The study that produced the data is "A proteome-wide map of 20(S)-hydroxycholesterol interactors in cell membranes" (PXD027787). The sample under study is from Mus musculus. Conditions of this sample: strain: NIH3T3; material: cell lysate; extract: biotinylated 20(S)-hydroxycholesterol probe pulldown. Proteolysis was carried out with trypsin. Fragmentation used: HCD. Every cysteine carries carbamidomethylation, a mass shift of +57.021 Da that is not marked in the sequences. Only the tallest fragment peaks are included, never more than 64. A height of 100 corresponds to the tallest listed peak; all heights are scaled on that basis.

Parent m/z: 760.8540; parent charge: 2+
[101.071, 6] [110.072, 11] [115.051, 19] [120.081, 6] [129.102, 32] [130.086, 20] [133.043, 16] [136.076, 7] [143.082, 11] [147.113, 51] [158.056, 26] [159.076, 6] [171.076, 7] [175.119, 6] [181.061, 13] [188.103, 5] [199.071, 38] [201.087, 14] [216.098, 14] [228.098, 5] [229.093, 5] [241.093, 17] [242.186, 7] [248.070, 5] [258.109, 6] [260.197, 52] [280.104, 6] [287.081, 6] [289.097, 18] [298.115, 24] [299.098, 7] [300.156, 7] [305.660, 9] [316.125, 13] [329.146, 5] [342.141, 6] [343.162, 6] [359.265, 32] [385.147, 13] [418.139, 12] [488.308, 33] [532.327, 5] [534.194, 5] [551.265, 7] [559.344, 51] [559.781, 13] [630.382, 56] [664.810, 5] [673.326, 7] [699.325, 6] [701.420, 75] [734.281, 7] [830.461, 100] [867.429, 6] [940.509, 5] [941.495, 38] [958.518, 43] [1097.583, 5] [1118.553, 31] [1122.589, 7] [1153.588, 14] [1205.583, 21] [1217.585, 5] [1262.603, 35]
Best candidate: [+43.0058]-NTGSCQEAAAEVLK
How sure: 0.90
Mods: carbamylation on the N-terminus; Molecular formula: C60H101N19O25S; Calculated mass: 1519.6937 Da; Mass error: -0.1 ppm; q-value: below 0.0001; Protein match: Serine palmitoyltransferase 2 (Sptlc2, P97363); Measured neutral mass: 1519.693 Da
Peak labels:
101.071  immonium Q
129.102  y1-H2O
130.086  y1-NH3
133.043  immonium C(cam)
143.082  int(AA)
147.113  y1
158.056  b1
159.076  int(TG)
201.087  int(EA)
241.093  b2-H2O
242.186  y2-H2O
248.070  int(SC)
258.109  int(QE)
260.197  y2
289.097  int(CQ)
298.115  b3-H2O
299.098  b3-NH3
300.156  int(AEV)
316.125  b3
329.146  int(QEA)
343.162  int(EAAA)
359.265  y3
385.147  b4-H2O
418.139  int(CQE)
488.308  y4
551.265  y10-NH3++
559.344  y5
559.781  y10++
630.382  y6
673.326  y13-H2O++
701.420  y7
830.461  y8
940.509  y9-H2O
941.495  y9-NH3
958.518  y9
1118.553  y10
1205.583  y11
1262.603  y12